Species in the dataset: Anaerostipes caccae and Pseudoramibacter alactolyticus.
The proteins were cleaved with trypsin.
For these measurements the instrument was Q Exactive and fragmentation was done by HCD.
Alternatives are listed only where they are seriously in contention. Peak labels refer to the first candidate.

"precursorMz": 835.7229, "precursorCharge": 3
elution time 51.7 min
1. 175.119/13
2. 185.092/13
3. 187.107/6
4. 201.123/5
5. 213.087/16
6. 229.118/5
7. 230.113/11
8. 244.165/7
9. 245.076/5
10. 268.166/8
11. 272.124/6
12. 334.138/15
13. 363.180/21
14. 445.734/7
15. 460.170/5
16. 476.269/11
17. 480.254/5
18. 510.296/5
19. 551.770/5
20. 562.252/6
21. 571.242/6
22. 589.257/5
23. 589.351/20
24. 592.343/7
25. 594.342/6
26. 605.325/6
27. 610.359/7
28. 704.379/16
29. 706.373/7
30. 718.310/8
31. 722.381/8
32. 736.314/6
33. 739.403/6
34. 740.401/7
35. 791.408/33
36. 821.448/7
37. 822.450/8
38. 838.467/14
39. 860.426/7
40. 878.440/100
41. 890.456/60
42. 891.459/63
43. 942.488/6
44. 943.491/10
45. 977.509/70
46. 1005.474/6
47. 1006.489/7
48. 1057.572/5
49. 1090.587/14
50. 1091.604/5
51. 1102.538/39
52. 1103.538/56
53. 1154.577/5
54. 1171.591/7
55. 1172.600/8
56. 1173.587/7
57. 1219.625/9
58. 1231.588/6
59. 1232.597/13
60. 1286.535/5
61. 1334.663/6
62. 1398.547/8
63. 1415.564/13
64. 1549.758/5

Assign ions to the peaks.
175.12 y1 +R, 363.18 y3 +GM, 476.27 y4 +I, 589.35 y5 +I, 704.38 y6 +D, 791.41 y7 +S, 878.44 y8 +S, 977.51 y9 +V, 1090.59 y10 +I, 1219.63 y11 +E, 1334.66 y12 +D, 1549.76 y14 +NT, 272.12 b3 +AAE, 589.26 b6 +TES, 736.31 b7 +F, 1286.54 b12, 1415.56 b13 +E, 860.43 y8-H2O, 480.25 y9-H2O++, 571.24 b6-H2O, 718.31 b7-H2O, 1398.55 b13-NH3, 187.11 int(VS), 201.12 int(DI-CO), 229.12 int(DI), 245.08 int(DE), 460.17 int(NTDE)

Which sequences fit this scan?
AAETESFGYNTDEIVSSDIIGMR
Match probability: 99%

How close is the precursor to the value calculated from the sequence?
By calculation the m/z is 835.7198, which means an error of +3.7 ppm.

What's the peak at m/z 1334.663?
The peak at m/z 1334.663 is y12: the last 12 residues (DEIVSSDIIGMR), charge 1+.

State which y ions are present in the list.
y1, y3, y4, y5, y6, y7, y8, y9, y10, y11, y12 and y14.